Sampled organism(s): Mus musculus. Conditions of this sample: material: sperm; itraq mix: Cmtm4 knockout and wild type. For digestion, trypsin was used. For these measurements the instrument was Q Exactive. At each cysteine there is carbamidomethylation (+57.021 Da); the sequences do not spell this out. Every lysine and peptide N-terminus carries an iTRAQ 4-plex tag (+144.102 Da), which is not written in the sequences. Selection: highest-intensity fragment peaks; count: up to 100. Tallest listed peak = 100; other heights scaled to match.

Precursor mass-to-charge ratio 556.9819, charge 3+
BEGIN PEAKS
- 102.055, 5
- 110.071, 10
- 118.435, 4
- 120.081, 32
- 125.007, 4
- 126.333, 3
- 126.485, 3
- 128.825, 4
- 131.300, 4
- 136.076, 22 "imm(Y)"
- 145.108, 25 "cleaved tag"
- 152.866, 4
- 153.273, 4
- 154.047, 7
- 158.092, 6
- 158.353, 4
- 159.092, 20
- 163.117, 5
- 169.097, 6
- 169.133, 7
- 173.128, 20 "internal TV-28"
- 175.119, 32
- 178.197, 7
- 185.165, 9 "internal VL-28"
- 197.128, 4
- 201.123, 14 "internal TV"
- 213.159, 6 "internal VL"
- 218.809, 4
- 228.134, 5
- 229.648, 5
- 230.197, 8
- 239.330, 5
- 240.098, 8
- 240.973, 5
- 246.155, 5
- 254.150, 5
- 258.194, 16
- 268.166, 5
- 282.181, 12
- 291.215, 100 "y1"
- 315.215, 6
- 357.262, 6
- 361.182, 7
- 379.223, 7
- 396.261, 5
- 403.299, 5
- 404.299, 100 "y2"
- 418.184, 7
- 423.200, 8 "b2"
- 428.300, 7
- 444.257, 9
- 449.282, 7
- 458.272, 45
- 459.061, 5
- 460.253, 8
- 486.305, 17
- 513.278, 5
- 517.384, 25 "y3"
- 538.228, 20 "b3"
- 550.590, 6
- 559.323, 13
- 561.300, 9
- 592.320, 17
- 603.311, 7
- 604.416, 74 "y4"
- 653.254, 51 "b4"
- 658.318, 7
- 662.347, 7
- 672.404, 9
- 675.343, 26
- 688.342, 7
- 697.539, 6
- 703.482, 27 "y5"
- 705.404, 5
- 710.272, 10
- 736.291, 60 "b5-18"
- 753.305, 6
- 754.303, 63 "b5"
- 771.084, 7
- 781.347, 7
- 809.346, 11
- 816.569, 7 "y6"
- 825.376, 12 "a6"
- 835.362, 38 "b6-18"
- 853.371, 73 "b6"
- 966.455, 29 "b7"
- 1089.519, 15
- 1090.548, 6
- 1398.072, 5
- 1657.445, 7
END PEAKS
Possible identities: {"YDDDTVLVSLLK": 0.99}
Mods: only the fixed ones | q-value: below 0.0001 | Protein's organism: Mus musculus | Order taken from the database: Y1-D2